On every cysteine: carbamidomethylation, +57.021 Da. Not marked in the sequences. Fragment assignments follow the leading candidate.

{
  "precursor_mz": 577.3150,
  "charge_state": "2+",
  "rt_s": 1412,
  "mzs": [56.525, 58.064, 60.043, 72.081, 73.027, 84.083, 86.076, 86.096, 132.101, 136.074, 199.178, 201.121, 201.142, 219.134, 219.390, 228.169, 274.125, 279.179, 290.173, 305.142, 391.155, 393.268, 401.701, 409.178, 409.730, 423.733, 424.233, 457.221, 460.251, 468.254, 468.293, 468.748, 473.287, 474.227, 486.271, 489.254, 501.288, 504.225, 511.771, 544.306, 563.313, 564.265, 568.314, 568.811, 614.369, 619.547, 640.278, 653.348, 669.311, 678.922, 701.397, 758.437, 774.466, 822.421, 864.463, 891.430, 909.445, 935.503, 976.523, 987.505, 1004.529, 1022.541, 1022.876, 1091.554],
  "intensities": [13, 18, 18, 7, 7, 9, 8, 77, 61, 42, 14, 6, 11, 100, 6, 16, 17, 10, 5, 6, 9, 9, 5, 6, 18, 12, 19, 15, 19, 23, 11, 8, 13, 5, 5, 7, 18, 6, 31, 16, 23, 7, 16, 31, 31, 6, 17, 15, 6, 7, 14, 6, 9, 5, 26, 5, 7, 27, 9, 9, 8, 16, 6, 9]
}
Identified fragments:
60.043	Imm-S
72.081	Imm-V
86.096	Imm-L/I
132.101	y1
136.074	Imm-Y
201.121	y2-H2O
219.134	y2
228.169	b2
290.173	y3
423.733	b7-H2O 2+
468.254	b8 2+
486.271	int(VCLL)
501.288	b4
511.771	b9 2+
568.314	precursor-H2O 2+
568.811	precursor-NH3 2+
614.369	b5
653.348	y6
701.397	b6
864.463	b7
935.503	b8
1004.529	b9-H2O
1022.541	b9
Match: KVCLLSYASL (prob. 0.99)
Calculated mass: 1152.6213 Da; Share of listed intensity explained: 59%; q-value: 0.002; Neutral mass: 1152.615 Da; Peptide ends: one end was not made by the enzyme; Order taken from the database: K1-V2, C3-L4

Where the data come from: The proteins underwent trypsin digestion. How were the ions fragmented? By CID.